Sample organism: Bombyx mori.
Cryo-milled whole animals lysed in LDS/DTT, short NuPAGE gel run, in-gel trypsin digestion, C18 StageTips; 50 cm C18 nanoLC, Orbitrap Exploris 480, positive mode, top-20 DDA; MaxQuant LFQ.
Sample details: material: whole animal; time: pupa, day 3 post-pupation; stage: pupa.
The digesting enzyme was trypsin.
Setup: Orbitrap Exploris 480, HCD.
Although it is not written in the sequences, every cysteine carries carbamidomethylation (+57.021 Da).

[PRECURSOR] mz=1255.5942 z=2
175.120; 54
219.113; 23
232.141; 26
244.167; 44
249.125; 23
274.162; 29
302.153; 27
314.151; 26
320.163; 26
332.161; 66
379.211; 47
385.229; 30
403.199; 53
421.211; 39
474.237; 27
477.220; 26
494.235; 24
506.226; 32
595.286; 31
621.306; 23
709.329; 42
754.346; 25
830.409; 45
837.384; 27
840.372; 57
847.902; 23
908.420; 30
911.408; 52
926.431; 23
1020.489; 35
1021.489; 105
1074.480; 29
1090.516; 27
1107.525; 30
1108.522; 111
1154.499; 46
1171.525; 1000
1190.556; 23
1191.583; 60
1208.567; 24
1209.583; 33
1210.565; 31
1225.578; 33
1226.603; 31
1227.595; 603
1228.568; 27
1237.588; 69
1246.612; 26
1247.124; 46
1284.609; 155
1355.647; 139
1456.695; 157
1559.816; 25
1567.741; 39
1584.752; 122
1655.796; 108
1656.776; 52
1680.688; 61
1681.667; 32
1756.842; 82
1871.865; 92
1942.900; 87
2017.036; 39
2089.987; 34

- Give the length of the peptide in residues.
  23 amino acid residues.

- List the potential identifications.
  #1 FTTAFADTAQTAIPYAMNSEFGR, 99%

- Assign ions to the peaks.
  * 175.120 = y1
* 232.141 = y2
* 379.211 = y3
* 595.286 = y5
* 709.329 = y6
* 840.372 = y7
* 911.408 = y8
* 1074.480 = y9
* 1171.525 = y10
* 1284.609 = y11
* 1355.647 = y12
* 1456.695 = y13
* 1584.752 = y14
* 1655.796 = y15
* 1756.842 = y16
* 1871.865 = y17
* 1942.900 = y18
* 2089.987 = y19
* 249.125 = b2
* 421.211 = b4
* 754.346 = b7
* 926.431 = b9
* 1154.499 = y10-NH3
* 1567.741 = y14-NH3
* 332.161 = b3-H2O
* 403.199 = b4-H2O
* 621.306 = b6-H2O
* 837.384 = b8-H2O
* 908.420 = b9-H2O
* 1208.567 = b12-H2O
* 219.113 = internal AF
* 302.153 = internal TAF-H2O
* 320.163 = internal TAF